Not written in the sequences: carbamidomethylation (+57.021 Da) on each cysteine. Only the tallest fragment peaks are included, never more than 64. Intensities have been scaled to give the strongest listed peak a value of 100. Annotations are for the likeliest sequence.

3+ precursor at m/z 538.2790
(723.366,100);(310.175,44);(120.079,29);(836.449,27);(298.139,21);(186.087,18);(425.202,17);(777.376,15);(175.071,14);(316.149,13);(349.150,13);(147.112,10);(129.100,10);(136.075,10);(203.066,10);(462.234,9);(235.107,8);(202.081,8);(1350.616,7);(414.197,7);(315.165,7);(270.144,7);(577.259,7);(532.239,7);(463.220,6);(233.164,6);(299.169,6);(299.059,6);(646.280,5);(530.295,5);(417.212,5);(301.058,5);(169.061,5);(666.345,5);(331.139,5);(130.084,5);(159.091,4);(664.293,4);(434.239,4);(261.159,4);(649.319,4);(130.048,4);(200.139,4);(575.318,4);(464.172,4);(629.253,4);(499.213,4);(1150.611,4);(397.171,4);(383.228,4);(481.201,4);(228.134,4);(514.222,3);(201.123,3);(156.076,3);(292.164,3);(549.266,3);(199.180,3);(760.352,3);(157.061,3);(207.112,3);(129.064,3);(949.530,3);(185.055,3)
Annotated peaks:
147.112  y1 +K
310.175  y2 +Y
425.202  y3 +D
666.345  y5 +QL
723.366  y6 +G
836.449  y7 +I
949.530  y8 +L
1150.611  y10 +SN
203.066  b2 +DS
316.149  b3 +I
463.220  b4 +F
664.293  b6 +SN
777.376  b7 +L
129.100  y1-H2O
130.084  y1-NH3
292.164  y2-H2O
649.319  y5-NH3
185.055  b2-H2O
298.139  b3-H2O
532.239  b5-H2O
646.280  b6-H2O
760.352  b7-NH3
175.071  a2
186.087  int. GQ
200.139  int. NL-CO
201.123  int. SI
202.081  int. SN
207.112  int. FS-CO
228.134  int. NL
233.164  int. IF-CO
235.107  int. FS
261.159  int. IF
299.169  int. IGQ
315.165  int. SNL
331.139  int. FSN-H2O
349.150  int. FSN
414.197  int. GQLD
462.234  int. IFSN
120.079  F immonium
136.075  Y immonium
Rank 1: DSIFSNLIGQLDYK [99%]
PTMs: none; Formula: C73H113N17O24; Share of listed intensity explained: 82%; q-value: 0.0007; Residues whose order the peaks leave open: D1-S2, S5-N6, Q10-L11

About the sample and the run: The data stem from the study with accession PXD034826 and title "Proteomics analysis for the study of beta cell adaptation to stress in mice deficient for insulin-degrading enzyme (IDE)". Sample organism: Mus musculus. Experimental condition: strain: NOD; material: pancreatic islets. Protease used: trypsin. Data acquired on timsTOF. Fragment peaks have been charge-reduced to 1+ wherever their charge could be determined.